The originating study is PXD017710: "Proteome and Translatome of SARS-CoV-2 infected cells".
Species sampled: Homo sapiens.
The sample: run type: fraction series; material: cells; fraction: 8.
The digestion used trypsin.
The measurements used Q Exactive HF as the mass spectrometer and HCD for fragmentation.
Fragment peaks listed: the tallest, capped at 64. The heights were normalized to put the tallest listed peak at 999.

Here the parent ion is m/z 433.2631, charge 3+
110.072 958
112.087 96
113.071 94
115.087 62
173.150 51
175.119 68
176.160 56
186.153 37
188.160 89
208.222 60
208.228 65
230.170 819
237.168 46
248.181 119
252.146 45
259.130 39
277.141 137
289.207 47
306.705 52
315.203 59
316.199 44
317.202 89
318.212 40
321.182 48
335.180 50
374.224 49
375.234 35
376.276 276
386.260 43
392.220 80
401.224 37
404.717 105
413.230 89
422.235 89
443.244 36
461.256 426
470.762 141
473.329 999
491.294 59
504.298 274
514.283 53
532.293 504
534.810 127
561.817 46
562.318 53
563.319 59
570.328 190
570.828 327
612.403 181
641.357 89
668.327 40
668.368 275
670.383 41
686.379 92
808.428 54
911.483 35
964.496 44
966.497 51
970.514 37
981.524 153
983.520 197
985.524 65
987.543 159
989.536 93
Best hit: (tmt)-SGSAHRPK(tmt)
Confidence in the match: 99%
Chemical formula: C50[13C]8H98N16[15N]2O15 | Error: +0.5 ppm | Backbone bonds with an ion: 7 of 7 | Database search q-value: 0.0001 | Species: Homo sapiens | Measured neutral mass: 1296.767 Da
Fragment assignments:
376.276 → y1
473.329 → y2
237.168 → y2++
491.294 → y7++
317.202 → b1
374.224 → b2
461.256 → b3
532.293 → b4
335.180 → b5++
413.230 → b6++
612.403 → y3-NH3
306.705 → y3-NH3++
375.234 → y4-NH3++
443.244 → b3-H2O
514.283 → b4-H2O
808.428 → b6-NH3
404.717 → b6-NH3++
289.207 → a1
504.298 → a4
110.072 → immonium H
112.087 → immonium R-NH3
230.170 → whole tag